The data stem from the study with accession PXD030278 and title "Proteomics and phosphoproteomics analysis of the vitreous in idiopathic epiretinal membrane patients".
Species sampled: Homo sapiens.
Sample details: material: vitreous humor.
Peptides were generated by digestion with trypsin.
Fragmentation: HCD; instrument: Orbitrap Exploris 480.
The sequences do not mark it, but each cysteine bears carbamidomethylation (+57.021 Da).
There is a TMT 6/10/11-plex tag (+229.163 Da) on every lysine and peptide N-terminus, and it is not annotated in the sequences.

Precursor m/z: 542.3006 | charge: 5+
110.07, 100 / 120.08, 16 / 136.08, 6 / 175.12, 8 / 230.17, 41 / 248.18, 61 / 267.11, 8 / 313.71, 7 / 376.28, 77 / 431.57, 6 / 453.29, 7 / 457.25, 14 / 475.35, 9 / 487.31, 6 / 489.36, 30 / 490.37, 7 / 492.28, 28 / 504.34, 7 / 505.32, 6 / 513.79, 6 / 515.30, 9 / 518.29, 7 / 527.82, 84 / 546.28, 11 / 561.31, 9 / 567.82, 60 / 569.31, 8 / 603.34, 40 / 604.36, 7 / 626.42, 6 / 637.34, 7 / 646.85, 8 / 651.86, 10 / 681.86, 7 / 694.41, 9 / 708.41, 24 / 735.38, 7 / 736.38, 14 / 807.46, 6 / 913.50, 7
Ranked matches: {"GFNKNDAPLHEIN[Deamidated]GDHLK": 0.90}
Theoretical neutral mass: 2706.4698 Da | Explained intensity: 63% | Bonds covered: 12 of 17 | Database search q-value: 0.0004 | Protein: Glypican-4 (GPC4, O75487) | Residues: 41-58 | Organism: Homo sapiens | Measured neutral mass: 2706.467 Da | Order not shown by the fragments: G1-K4, N5-D6, G14-D15
Marked peaks: 376.28 = y1 +K, 489.36 = y2 +L, 626.42 = y3 +H, 313.71 = y3²⁺, 913.50 = y6 +N[Deamidated]GD, 457.25 = y6²⁺, 513.79 = y7²⁺ +I, 646.85 = y9²⁺ +HE, 431.57 = y9³⁺, 453.29 = b4²⁺, 567.82 = b6²⁺ +ND, 603.34 = b7²⁺ +A, 651.86 = b8²⁺ +P, 708.41 = b9²⁺ +L, 518.29 = b10³⁺ +H, 561.31 = b11³⁺ +E, 637.34 = b13³⁺ +IN[Deamidated], 569.31 = y8-H2O²⁺, 267.11 = internal HE, 110.07 = H immonium, 120.08 = F immonium, 230.17 = whole tag